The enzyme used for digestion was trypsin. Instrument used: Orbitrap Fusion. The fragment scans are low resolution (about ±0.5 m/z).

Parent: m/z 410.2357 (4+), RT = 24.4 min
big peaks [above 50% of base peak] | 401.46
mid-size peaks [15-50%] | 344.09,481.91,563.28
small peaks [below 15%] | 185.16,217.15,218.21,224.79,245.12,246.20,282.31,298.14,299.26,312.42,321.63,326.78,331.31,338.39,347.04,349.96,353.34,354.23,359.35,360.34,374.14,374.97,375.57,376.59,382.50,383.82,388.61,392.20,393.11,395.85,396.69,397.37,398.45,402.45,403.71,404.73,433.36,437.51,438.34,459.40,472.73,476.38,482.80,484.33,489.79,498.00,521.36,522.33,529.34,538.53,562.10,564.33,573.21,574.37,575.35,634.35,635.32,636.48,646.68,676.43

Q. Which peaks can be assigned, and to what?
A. 563.28: y5 | 676.43: y6 | 634.35: b6 | 481.91: b10++ | 359.35: b11+++ | 564.33: y5 isotope | 635.32: b6 isotope

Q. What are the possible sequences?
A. KHPLTGIAGSLSESIK
Confidence: 0.98
Other possibilities: nothing close